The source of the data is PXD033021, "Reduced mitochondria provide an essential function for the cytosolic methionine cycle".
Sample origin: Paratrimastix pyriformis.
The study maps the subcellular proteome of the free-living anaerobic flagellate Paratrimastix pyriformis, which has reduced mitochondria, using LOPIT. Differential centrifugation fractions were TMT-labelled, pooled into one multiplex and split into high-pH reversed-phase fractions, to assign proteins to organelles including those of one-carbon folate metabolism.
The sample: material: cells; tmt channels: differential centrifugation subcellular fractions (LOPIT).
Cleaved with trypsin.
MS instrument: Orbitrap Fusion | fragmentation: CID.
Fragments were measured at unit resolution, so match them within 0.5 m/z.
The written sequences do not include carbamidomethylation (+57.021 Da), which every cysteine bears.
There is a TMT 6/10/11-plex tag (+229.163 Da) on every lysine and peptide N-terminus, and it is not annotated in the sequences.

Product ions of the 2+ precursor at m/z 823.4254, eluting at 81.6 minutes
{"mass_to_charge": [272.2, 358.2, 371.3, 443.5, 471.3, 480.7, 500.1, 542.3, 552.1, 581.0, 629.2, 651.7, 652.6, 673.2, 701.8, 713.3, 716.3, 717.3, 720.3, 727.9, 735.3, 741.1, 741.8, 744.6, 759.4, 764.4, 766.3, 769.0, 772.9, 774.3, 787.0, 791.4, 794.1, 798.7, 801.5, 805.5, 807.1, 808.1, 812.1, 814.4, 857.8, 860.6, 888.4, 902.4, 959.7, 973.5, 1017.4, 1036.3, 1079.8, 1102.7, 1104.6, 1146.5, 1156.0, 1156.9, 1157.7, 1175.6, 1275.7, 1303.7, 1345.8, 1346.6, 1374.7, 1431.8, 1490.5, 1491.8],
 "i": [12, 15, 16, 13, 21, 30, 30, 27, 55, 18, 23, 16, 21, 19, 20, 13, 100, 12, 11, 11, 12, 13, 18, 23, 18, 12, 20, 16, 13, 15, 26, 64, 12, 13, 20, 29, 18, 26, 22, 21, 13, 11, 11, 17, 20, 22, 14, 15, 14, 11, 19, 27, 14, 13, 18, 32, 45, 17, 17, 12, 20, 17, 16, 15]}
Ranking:
* AGLAMAGSEEEVPR | 99%
Molecular formula: C66[13C]4H117N18[15N]O24S | Monoisotopic mass: 1644.8344 Da | Mass error: +1.1 ppm | Explained intensity: 36% | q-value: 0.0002 | From protein: Ribonuclease TUDOR 1 (PAPYR_394, A0ABQ8UVL2) | Organism: Paratrimastix pyriformis | Order not shown by the fragments: P13-R14
Fragment ions:
- y2, 272.2
- b2, 358.2
- y3, 371.3
- a3, 443.5
- b3, 471.3
- y4, 500.1
- b4, 542.3
- y5, 629.2
- b5 or y13++, 673.2
- b6, 744.6
- b7, 801.5
- precursor-H2O++, 814.4
- b8, 888.4
- y8, 902.4
- y9, 973.5
- b9, 1017.4
- y10, 1104.6
- b10, 1146.5
- y11, 1175.6
- b11, 1275.7
- y13, 1345.8
- y13 13C, 1346.6
- b12, 1374.7